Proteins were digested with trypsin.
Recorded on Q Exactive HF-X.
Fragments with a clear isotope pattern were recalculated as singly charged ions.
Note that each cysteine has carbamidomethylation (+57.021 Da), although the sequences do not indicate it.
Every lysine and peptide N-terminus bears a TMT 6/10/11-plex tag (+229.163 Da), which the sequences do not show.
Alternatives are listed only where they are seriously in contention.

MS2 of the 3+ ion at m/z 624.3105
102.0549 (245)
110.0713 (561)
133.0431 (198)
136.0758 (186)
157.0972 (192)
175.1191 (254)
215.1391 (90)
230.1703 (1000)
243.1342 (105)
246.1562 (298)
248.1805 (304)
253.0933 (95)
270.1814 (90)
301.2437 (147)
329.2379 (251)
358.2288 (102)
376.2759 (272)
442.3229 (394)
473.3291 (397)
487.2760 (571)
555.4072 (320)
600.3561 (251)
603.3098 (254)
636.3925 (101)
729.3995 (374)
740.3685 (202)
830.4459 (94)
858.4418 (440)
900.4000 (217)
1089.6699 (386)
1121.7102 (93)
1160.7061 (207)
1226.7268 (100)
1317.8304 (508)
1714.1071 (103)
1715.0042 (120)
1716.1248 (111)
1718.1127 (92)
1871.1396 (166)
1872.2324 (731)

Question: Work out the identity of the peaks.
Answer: 102.0549: immonium E, 110.0713: immonium H, 133.0431: immonium C(cam), 175.1191: y1, 230.1703: cleaved tag, 246.1562: y2, 358.2288: b1, 487.2760: b2, 600.3561: b3, 603.3098: y5, 729.3995: b4, 740.3685: y6, 830.4459: a5, 858.4418: b5, 900.4000: y7

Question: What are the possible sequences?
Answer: QELEEICHDLEAR (almost certain)

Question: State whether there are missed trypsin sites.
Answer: None present.

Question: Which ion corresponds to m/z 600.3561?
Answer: m/z 600.3561 represents b3, namely the first 3 residues (QEL), charge 1+.

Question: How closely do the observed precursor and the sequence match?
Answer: The theoretical value, m/z 624.3104, yields a relative error of +0.2 ppm.